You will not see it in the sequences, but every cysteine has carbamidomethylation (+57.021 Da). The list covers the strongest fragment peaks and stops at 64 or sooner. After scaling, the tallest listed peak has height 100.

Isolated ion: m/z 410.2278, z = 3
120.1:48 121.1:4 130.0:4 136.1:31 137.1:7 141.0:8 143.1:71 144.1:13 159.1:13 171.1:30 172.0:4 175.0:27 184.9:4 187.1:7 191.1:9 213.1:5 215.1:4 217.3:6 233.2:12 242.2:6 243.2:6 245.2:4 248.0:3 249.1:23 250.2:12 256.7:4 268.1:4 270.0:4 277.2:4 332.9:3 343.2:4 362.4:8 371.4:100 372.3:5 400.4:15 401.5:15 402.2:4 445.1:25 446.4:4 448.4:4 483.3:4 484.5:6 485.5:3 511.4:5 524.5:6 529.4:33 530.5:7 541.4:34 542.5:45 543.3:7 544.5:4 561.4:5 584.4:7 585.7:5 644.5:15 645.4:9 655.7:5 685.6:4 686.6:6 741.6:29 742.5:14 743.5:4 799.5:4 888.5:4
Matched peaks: immonium F 120.1 | a2 143.1 | b2 171.1 | y1 175.0 | y6++ 371.4 | y3 400.4 | y7++ 445.1 | y4-H2O 511.4 | y4 529.4 | y4 13C 530.5 | y5 644.5 | y6 741.6 | y6 13C 742.5 | y7 888.5
What it could be: {"GIVAFPDEPKR": 0.99}
Calculated monoisotopic mass: 1227.6612 Da
Intensity explained: 51%
Bond coverage: 7 of 10
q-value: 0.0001
Stretches of unproven order: G1-I2, V3-A4, P9-K10

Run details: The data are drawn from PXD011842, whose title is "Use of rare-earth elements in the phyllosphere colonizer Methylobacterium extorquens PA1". Biological source: Methylorubrum extorquens PA1. Sample conditions: strain: PA1; material: bacterial cells. Digestion: trypsin. Instrument = Orbitrap Fusion; fragmentation = HCD. Expect fragment mass errors of up to 0.5 m/z.